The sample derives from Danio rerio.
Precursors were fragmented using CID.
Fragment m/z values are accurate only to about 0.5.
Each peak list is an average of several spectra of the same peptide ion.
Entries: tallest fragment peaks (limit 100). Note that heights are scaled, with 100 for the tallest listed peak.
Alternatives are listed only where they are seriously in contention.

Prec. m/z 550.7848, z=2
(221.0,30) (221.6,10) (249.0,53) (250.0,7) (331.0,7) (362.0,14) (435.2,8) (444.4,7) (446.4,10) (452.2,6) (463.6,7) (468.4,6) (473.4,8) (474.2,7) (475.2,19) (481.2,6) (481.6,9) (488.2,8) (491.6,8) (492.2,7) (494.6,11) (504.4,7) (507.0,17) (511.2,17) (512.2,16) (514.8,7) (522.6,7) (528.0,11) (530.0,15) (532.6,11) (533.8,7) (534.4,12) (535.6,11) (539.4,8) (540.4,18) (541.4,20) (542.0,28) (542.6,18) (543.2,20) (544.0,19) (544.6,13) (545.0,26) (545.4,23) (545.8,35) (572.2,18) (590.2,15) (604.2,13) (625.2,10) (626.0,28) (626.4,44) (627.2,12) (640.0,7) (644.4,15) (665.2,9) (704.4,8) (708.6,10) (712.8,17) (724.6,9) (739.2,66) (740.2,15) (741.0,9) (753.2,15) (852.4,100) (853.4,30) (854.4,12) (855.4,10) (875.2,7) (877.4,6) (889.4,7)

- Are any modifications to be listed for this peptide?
  No modifications to list.

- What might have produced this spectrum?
  TFLLDYSNK
Match probability: 98%
Not ruled out: none

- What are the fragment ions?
  852.4 y7, 739.2 y6, 249.0 b2, 626.4 y5, 221.0 a2, 853.4 y7 13C, 542.0 p-H2O²⁺, 475.2 b4, 572.2 b5-H2O, 511.2 y4, 590.2 b5, 753.2 b6, 740.2 y6 13C, 362.0 b3, 331.0 y3-NH3

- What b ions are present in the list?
  b2, b3, b4, b5 and b6.